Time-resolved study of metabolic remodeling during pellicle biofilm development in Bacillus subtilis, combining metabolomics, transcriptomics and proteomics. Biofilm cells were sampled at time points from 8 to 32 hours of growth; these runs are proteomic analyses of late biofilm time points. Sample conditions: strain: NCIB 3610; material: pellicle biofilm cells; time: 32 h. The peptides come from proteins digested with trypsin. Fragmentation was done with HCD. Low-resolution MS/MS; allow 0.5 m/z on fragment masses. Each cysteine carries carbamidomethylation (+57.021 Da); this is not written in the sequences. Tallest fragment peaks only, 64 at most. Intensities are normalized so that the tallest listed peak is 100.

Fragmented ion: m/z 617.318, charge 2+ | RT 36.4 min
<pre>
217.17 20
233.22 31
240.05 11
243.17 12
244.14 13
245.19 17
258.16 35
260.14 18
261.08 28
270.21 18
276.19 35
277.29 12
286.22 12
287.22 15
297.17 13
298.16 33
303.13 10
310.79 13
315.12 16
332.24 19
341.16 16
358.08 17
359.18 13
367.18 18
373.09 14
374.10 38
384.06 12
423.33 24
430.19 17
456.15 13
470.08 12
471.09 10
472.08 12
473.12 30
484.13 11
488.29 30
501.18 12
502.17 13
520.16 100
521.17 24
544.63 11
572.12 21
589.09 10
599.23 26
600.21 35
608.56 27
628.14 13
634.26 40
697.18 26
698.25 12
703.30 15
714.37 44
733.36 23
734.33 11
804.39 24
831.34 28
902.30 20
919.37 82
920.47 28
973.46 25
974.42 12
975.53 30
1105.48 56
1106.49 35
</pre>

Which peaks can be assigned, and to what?
y2 +EK (276.19), y3 +F (423.33), y4 +P (520.16), y5 +N (634.26), y6 +V (733.36), y6^2 (367.18), y7 +A (804.39), y8 +D (919.37), y9 +W (1105.48), b2 +KW (315.12), b3 +D (430.19), b4 +A (501.18), b5 +V (600.21), b6 +N (714.37), y4-18 (502.17), b2-18 (297.17), b2-17 (298.16), b4-17 (484.13), a2 (287.22), a4 (473.12), precursor-18^2 (608.56), y4 iso1 (521.17), y6 iso1 (734.33), y8 iso1 (920.47), y9 iso1 (1106.49)

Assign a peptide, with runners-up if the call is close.
KWDAVNPFEK [0.99]

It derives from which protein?
Benzaldehyde dehydrogenase YfmT (yfmT, O06478), residues 60 to 69.

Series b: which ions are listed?
b2, b3, b4, b5 and b6.